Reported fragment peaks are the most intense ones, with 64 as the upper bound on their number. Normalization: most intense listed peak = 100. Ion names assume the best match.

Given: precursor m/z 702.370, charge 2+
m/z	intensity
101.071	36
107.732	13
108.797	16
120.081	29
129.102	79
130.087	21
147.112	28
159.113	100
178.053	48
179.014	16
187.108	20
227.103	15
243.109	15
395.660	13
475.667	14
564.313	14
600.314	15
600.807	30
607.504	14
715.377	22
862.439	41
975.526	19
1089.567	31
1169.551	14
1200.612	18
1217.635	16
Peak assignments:
y1+	147.112
y5+	715.377
y6+	862.439
y7+	975.526
y8+	1089.567
y9+	1217.635
b2+	187.108
y1-H2O+	129.102
y1-NH3+	130.087
y9-NH3+	1200.612
y9-NH3++	600.807
a2+	159.113
internal-QN	243.109
imm. Q	101.071
imm. F	120.081
Top candidate: SVQNIFNYYKK (confidence 99%)
Elemental formula: C66H98N16O18; Calculated monoisotopic mass: 1402.7245 Da; Intensity explained: 72%; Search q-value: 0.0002; From protein: Transaldolase (ASPBRDRAFT_175619, A0A1L9ULK4); Location: 206-216; Organism: Aspergillus brasiliensis; Observed mass: 1402.725 Da; Order taken from the database: S1-V2, N7-K10

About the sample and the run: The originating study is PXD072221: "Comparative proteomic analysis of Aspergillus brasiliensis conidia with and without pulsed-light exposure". Derived from Aspergillus brasiliensis CBS 101740. Sample conditions: strain: CBS 101740; material: conidia; treatment: pulsed light; dose: 1.24 J/cm2. Digestion: trypsin. Which instrument? Q Exactive HF.